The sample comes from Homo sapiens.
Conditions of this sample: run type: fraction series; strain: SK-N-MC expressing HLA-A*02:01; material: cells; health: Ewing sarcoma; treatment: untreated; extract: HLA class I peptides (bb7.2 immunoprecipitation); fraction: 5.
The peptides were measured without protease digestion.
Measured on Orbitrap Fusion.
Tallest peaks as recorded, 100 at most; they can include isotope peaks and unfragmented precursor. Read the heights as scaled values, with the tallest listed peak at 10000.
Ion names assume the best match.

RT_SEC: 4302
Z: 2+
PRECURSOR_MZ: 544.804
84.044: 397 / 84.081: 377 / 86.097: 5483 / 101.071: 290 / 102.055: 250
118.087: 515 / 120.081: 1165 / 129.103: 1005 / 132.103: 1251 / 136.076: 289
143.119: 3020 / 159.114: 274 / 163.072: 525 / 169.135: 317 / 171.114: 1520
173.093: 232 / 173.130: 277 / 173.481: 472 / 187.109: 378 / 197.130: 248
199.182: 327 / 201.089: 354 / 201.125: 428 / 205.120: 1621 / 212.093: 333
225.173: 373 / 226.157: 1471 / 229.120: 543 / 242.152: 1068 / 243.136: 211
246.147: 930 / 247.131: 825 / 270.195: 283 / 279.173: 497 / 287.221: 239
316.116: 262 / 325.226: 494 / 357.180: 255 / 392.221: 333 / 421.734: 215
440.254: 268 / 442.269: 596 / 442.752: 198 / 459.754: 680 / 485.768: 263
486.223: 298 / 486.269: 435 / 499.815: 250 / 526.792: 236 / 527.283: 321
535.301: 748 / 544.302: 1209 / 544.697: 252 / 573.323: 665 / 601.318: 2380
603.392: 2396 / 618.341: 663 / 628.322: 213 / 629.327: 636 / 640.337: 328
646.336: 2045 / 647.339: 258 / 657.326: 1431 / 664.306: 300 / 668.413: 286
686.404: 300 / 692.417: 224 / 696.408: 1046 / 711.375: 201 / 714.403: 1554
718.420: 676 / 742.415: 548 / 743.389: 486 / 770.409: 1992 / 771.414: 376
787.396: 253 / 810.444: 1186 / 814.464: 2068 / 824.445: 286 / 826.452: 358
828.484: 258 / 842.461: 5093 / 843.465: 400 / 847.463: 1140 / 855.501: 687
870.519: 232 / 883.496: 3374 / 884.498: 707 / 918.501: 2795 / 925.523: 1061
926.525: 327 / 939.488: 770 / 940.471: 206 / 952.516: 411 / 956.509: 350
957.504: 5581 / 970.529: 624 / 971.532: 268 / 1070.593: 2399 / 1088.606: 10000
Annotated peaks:
m/z 132.103: y1
m/z 279.173: y2
m/z 603.392: y5
m/z 718.420: y6
m/z 847.463: y7
m/z 918.501: y8
m/z 459.754: y8^2
m/z 171.114: b2
m/z 242.152: b3
m/z 486.223: b5
m/z 711.375: b7
m/z 810.444: b8
m/z 957.504: b9
m/z 143.119: a2
m/z 1088.606: parent
m/z 316.116: internal AED
m/z 325.226: internal PKV
m/z 440.254: internal DPKV
m/z 84.044: imm. E-H2O
m/z 84.081: imm. K-NH3
m/z 86.097: imm. L/I
m/z 102.055: imm. E
m/z 120.081: imm. F
Top hit: GIAEDPKVFL (almost certain, 99%)
Chemical formula: C51H81N11O15 | Calculated mass: 1087.5914 Da | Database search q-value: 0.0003 | From protein: Consortin (CNST, Q6PJW8) | Protein positions: 416-425 | Neutral mass: 1087.593 Da | Residues the ladder does not order: G1-I2, P6-K7